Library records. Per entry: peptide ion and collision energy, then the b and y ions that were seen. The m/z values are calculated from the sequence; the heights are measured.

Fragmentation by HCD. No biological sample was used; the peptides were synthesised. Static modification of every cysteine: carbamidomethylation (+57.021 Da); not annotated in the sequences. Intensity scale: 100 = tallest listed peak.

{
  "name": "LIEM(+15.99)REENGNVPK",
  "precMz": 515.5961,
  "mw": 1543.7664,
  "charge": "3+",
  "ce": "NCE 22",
  "peaks": [[147.113,1,"y1+"],[227.175,14,"b2+"],[244.166,3,"y2+"],[356.218,1,"b3+"],[459.223,2,"b7++"],[503.253,1,"b4+"],[514.298,1,"y5+"],[516.245,58,"b8++"],[521.767,2,"y9++"],[595.285,5,"y10++"],[601.777,1,"b10++"],[651.311,6,"b11++"],[659.806,100,"y11++"],[716.348,16,"y12++"]]
}

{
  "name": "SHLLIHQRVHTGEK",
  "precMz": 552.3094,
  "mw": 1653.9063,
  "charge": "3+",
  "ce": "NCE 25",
  "peaks": [[147.113,6,"y1+"],[225.098,43,"b2+"],[338.182,17,"b3+"],[434.225,3,"y4+"],[451.266,3,"b4+"],[477.759,2,"y8++"],[602.831,13,"y10++"],[659.373,43,"y11++"],[715.915,100,"y12++"],[754.908,14,"b13++"]]
}

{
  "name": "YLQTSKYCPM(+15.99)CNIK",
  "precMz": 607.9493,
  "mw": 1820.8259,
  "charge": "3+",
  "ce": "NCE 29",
  "peaks": [[147.113,52,"y1+"],[260.197,11,"y2+"],[277.155,53,"b2+"],[389.683,9,"y6++"],[615.277,12,"y9++"],[658.793,39,"y10++"],[709.317,100,"y11++"],[773.347,85,"y12++"],[778.359,69,"y6+"],[829.889,42,"y13++"],[884.451,26,"b7+"],[938.389,39,"y7+"],[1101.453,28,"y8+"]]
}

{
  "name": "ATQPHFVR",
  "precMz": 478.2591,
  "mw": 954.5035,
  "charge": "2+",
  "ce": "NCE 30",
  "peaks": [[173.092,5,"b2+"],[175.119,7,"y1+"],[274.187,4,"y2+"],[279.661,8,"y4++"],[301.151,1,"b3+"],[328.187,23,"y5++"],[392.217,1,"y6++"],[421.256,8,"y3+"],[442.741,4,"y7++"],[558.315,9,"y4+"],[655.367,100,"y5+"],[781.399,1,"b7+"],[783.426,10,"y6+"],[884.474,1,"y7+"]]
}

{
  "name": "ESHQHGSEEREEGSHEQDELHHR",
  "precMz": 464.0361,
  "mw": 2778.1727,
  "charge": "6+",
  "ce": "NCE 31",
  "peaks": [[156.593,17,"y2++"],[175.119,65,"y1+"],[217.082,5,"b2+"],[225.122,45,"y3++"],[281.664,41,"y4++"],[310.133,2,"b5++"],[312.178,100,"y2+"],[338.644,2,"b6++"],[346.185,12,"y5++"],[354.141,2,"b3+"],[400.855,11,"y9+++"],[403.699,21,"y6++"],[429.866,3,"y10+++"],[436.185,4,"b11+++"],[446.681,2,"b8++"],[448.873,13,"y11+++"],[449.237,52,"y3+"],[467.728,11,"y7++"],[482.199,2,"b4+"],[491.887,6,"y12+++"],[532.249,25,"y8++"],[562.321,11,"y4+"],[600.779,4,"y9++"],[619.258,4,"b5+"],[629.949,6,"y15+++"],[672.963,7,"y16+++"],[696.946,7,"b18+++"],[720.981,6,"y18+++"],[806.390,8,"y6+"]]
}

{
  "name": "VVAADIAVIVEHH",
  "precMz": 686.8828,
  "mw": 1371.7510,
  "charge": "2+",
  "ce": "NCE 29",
  "peaks": [[156.077,26,"y1+"],[199.144,100,"b2+"],[270.181,61,"b3+"],[293.136,29,"y2+"],[341.218,14,"b4+"],[402.722,2,"y7++"],[422.178,26,"y3+"],[456.245,34,"b5+"],[459.264,3,"y8++"],[516.777,5,"y9++"],[521.247,42,"y4+"],[552.296,10,"y10++"],[569.329,18,"b6+"],[587.814,33,"y11++"],[634.331,57,"y5+"],[637.349,8,"y12++"],[640.366,21,"b7+"],[733.399,51,"y6+"],[739.435,10,"b8+"],[804.436,89,"y7+"],[852.519,3,"b9+"],[917.520,28,"y8+"],[951.587,1,"b10+"],[1032.547,40,"y9+"],[1103.584,28,"y10+"],[1174.621,72,"y11+"],[1217.689,2,"b12+"],[1273.690,2,"y12+"]]
}

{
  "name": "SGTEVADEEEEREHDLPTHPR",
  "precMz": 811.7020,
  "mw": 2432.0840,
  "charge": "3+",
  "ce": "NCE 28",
  "peaks": [[145.061,2,"b2+"],[246.108,10,"b3+"],[272.172,6,"y2+"],[375.151,18,"b4+"],[474.219,12,"b5+"],[545.257,3,"b6+"],[607.331,14,"y5+"],[629.326,4,"y10++"],[693.847,7,"y11++"],[720.415,16,"y6+"],[758.369,14,"y12++"],[822.890,5,"y13++"],[835.442,7,"y7+"],[857.345,9,"b15++"],[887.411,23,"y14++"],[913.887,6,"b16++"],[944.925,38,"y15++"],[980.443,100,"y16++"],[1029.977,38,"y17++"],[1094.499,12,"y18++"]]
}

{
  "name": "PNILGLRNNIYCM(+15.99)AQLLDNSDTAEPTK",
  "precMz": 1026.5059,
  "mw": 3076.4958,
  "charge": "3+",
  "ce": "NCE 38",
  "peaks": [[147.113,18,"y1+"],[212.103,100,"b2+"],[248.160,25,"y2+"],[325.187,37,"b3+"],[345.213,73,"y3+"],[438.271,3,"b4+"],[439.764,1,"b8++"],[474.256,8,"y4+"],[495.293,2,"b5+"],[496.785,13,"b9++"],[545.293,7,"y5+"],[553.327,5,"b10++"],[608.377,2,"b6+"],[634.859,2,"b11++"],[646.341,10,"y6+"],[714.874,1,"b12++"],[761.368,4,"y7+"],[764.478,4,"b7+"],[848.400,5,"y8+"],[878.521,4,"b8+"],[962.443,6,"y9+"],[992.564,17,"b9+"],[1105.648,11,"b10+"],[1190.554,5,"y11+"],[1268.711,9,"b11+"],[1303.638,3,"y12+"],[1428.742,1,"b12+"],[1431.696,1,"y13+"],[1774.873,1,"b15+"]]
}

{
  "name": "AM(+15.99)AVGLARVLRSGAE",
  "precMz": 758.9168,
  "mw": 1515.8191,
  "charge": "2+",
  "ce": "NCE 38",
  "peaks": [[148.060,57,"y1+"],[219.080,84,"b2+"],[219.098,24,"y2+"],[276.119,4,"y3+"],[290.117,88,"b3+"],[363.151,20,"y4+"],[389.185,8,"b4+"],[443.252,4,"b9++"],[444.257,12,"y8++"],[479.775,17,"y9++"],[519.252,37,"y5+"],[536.317,18,"y10++"],[564.828,32,"y11++"],[577.845,10,"b11++"],[614.362,43,"y12++"],[632.336,50,"y6+"],[649.872,100,"b13++"],[649.881,100,"y13++"],[685.390,16,"b14++"],[731.405,63,"y7+"],[1071.627,5,"y10+"],[1128.648,16,"y11+"]]
}

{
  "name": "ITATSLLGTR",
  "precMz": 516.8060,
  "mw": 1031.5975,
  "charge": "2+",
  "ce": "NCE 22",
  "peaks": [[175.119,4,"y1+"],[215.139,68,"b2+"],[276.167,3,"y2+"],[286.176,5,"b3+"],[333.188,25,"y3+"],[387.224,7,"b4+"],[409.740,4,"y8++"],[446.272,22,"y4+"],[460.264,14,"y9++"],[474.256,6,"b5+"],[559.356,17,"y5+"],[587.340,8,"b6+"],[646.388,24,"y6+"],[700.424,6,"b7+"],[747.436,32,"y7+"],[818.473,100,"y8+"],[919.521,30,"y9+"]]
}

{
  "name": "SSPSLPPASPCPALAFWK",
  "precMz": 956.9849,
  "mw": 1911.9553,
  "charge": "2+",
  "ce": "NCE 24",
  "peaks": [[147.113,1,"y1+"],[272.124,1,"b3+"],[333.192,2,"y2+"],[359.156,4,"b4+"],[472.240,13,"b5+"],[480.261,2,"y3+"],[551.298,3,"y4+"],[569.293,2,"b6+"],[672.842,1,"y12++"],[721.368,100,"y13++"],[737.383,2,"b8+"],[777.911,3,"y14++"],[824.415,4,"b9+"],[832.472,1,"y7+"],[869.953,13,"y16++"],[992.502,1,"y8+"],[1089.555,7,"y9+"],[1176.587,3,"y10+"],[1247.624,1,"y11+"],[1344.677,8,"y12+"],[1433.709,1,"b15+"],[1441.730,56,"y13+"],[1554.814,1,"y14+"],[1580.778,1,"b16+"]]
}

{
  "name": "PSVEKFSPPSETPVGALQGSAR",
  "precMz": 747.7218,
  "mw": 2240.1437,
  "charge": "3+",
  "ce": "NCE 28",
  "peaks": [[175.119,5,"y1+"],[185.092,13,"b2+"],[259.638,2,"y5++"],[284.160,3,"b3+"],[380.209,2,"y8++"],[390.210,13,"y4+"],[413.203,8,"b4+"],[436.729,4,"b8++"],[478.270,96,"y10++"],[485.256,5,"b9++"],[518.268,18,"y5+"],[528.793,21,"y11++"],[541.298,5,"b5+"],[593.293,19,"b11++"],[631.352,17,"y6+"],[643.817,32,"b12++"],[685.357,3,"y14++"],[688.366,7,"b6+"],[692.343,7,"b13++"],[702.389,15,"y7+"],[733.884,33,"y15++"],[741.877,4,"b14++"],[759.411,75,"y8+"],[770.388,8,"b15++"],[775.398,24,"b7+"],[777.400,3,"y16++"],[805.907,3,"b16++"],[858.479,20,"y9+"],[862.449,2,"b17++"],[872.451,5,"b8+"],[955.532,100,"y10+"],[979.503,5,"y19++"],[1056.580,12,"y11+"],[1072.553,4,"y21++"],[1185.579,11,"b11+"],[1272.654,4,"y13+"],[1286.626,23,"b12+"],[1369.707,2,"y14+"]]
}

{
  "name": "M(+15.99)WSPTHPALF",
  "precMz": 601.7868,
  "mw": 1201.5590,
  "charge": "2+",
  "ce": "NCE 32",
  "peaks": [[166.086,100,"y1+"],[279.170,20,"y2+"],[334.122,50,"b2+"],[378.660,7,"b6++"],[421.154,18,"b3+"],[427.187,4,"b7++"],[447.260,35,"y4+"],[462.705,13,"b8++"],[584.319,13,"y5+"],[619.254,4,"b5+"],[756.313,12,"b6+"],[782.420,34,"y7+"],[869.452,43,"y8+"],[924.403,4,"b8+"],[1055.531,3,"y9+"]]
}

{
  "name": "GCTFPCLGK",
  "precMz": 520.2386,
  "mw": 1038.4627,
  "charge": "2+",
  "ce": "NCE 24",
  "peaks": [[147.113,2,"y1+"],[204.134,8,"y2+"],[218.059,40,"b2+"],[287.655,3,"y5++"],[317.218,4,"y3+"],[319.107,16,"b3+"],[361.189,3,"y6++"],[411.713,2,"y7++"],[466.175,2,"b4+"],[477.249,3,"y4+"],[491.728,5,"y8++"],[574.302,100,"y5+"],[721.370,41,"y6+"],[723.259,1,"b6+"],[822.418,92,"y7+"],[836.343,2,"b7+"]]
}